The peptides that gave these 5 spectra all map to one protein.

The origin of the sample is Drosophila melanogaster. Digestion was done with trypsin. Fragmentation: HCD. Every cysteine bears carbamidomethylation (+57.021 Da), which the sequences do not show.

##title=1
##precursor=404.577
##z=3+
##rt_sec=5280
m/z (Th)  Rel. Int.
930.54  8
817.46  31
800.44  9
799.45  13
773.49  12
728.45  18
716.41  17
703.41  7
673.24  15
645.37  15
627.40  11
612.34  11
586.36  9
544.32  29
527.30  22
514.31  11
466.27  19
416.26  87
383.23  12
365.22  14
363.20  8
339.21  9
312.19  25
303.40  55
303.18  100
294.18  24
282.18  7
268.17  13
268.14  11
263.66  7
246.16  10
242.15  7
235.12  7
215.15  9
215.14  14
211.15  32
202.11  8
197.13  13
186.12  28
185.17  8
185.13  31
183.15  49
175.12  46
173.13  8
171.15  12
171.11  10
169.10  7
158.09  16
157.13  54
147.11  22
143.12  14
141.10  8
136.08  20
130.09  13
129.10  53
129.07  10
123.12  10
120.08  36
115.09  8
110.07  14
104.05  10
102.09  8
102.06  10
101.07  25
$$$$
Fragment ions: 303.18 is y3, 416.26 is y4, 157.13 is a2, 175.12 is y1, 185.13 is b2, 817.46 is y8, 544.32 is y5, 101.07 is imm. Q, 312.19 is internal-PLT, 294.18 is internal-PLT-H2O, 527.30 is y5-NH3, 716.41 is y7, 158.09 is y1-NH3, 645.37 is y6, 799.45 is y8-H2O, 383.23 is internal-APLT, 612.34 is internal-PLTATQ, 246.16 is y2, 800.44 is y8-NH3, 930.54 is y9, 242.15 is internal-LGA, 282.18 is b3
Candidate: LAPLTATQLGAR
Assignment confidence: 99%

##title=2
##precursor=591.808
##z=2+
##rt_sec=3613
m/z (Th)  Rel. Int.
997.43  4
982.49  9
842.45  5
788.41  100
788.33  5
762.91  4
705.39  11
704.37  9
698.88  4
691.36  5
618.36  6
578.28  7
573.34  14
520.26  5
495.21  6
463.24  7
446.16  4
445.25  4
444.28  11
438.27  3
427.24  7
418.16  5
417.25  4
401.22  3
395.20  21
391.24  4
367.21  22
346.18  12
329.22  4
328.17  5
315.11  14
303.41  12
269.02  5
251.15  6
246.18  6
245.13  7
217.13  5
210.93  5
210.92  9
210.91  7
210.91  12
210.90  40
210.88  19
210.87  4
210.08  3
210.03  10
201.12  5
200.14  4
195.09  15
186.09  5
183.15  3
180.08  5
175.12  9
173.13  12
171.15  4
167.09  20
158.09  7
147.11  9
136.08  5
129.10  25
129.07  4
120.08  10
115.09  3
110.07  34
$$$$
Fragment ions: 788.41 is y8, 110.07 is imm. H, 367.21 is a4, 395.20 is b4, 173.13 is a2, 346.18 is y7²⁺, 175.12 is y1, 982.49 is y10, 578.28 is y6, 463.24 is y9²⁺, 158.09 is y1-NH3, 201.12 is b2, 691.36 is y7
Candidate: SIGHPIGMSGAR
Assignment confidence: 99%

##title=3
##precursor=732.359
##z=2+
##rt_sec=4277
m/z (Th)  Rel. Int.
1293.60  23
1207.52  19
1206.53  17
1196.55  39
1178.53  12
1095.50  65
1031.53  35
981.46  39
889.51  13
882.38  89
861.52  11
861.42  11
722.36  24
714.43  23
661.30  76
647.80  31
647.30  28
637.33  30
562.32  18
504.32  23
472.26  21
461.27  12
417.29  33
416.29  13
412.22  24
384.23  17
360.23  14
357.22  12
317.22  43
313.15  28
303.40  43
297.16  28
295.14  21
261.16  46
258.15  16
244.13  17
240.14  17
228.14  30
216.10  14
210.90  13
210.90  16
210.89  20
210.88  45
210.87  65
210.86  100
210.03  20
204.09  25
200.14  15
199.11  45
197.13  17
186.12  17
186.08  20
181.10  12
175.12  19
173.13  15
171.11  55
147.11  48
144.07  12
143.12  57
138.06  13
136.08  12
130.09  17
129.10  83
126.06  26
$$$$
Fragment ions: 882.38 is y7, 129.10 is y1-H2O, 1095.50 is y9, 143.12 is a2, 171.11 is b2, 147.11 is y1, 261.16 is y2, 981.46 is y8, 1196.55 is y10, 647.80 is y11²⁺+i, 647.30 is y11²⁺, 313.15 is internal-PTN, 722.36 is y6, 412.22 is internal-PTNV, 1293.60 is y11, 295.14 is internal-PTN-H2O, 562.32 is y5, 244.13 is y2-NH3, 130.09 is y1-NH3, 360.23 is y3, 461.27 is y4, 1178.53 is y10-H2O
Candidate: GLPTNVCCTTVNK
Assignment confidence: 99%

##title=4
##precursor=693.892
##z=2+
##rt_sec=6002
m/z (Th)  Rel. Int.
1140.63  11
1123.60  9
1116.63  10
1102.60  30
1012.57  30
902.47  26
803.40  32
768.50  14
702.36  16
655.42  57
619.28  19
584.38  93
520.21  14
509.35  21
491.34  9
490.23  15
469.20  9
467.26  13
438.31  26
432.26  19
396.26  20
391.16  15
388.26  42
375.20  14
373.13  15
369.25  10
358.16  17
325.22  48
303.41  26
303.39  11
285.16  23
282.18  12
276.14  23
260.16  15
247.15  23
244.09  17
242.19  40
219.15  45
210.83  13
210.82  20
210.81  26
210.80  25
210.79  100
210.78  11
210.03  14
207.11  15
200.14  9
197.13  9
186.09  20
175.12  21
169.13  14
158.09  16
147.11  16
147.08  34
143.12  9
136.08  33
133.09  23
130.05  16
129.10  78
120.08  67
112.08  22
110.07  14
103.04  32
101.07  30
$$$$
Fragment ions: 584.38 is y5, 120.08 is imm. F, 655.42 is y6, 325.22 is internal-PVK, 219.15 is a2, 388.26 is y3, 147.08 is y1, 803.40 is b7, 1012.57 is y9, 101.07 is imm. Q, 438.31 is internal-PVKI, 247.15 is b2, 396.26 is internal-APVK, 619.28 is b5, 358.16 is internal-DEI, 130.05 is y1-NH3, 373.13 is internal-QDE, 260.16 is y2, 490.23 is b4, 391.16 is internal-FQD, 768.50 is y7, 520.21 is internal-FQDE, 375.20 is b3, 282.18 is internal-IAP, 1140.63 is y10, 1123.60 is y10-NH3
Candidate: VFQDEIAPVKIQ
Assignment confidence: 99%

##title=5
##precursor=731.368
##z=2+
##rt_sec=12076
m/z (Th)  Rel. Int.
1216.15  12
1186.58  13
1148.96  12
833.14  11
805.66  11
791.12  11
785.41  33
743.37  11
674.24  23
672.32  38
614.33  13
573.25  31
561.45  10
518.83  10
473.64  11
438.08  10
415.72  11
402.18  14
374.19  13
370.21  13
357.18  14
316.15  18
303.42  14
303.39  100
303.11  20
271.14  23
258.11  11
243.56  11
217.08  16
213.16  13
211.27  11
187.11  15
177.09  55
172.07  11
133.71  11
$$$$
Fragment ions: 177.09 is y2, 672.32 is b6, 785.41 is b7, 573.25 is b5, 271.14 is internal-GNV, 303.11 is internal-MGN, 316.15 is b3, 217.08 is b2, 357.18 is internal-VQE, 402.18 is internal-MGNV, 1186.58 is b11, 370.21 is internal-GNVV
Candidate: TDVQEVIMGNVVSA
Assignment confidence: 99%

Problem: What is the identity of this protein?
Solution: Acetyl-CoA acetyltransferase 1, isoform A (Acat1, Q9W3N9).

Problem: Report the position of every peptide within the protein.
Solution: LAPLTATQLGAR (42-53), TDVQEVIMGNVVSA (67-80), GLPTNVCCTTVNK (95-107), VFQDEIAPVKIQ (213-224), SIGHPIGMSGAR (365-376).

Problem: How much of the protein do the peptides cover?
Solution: That is 63 of 410 residues, so 15%.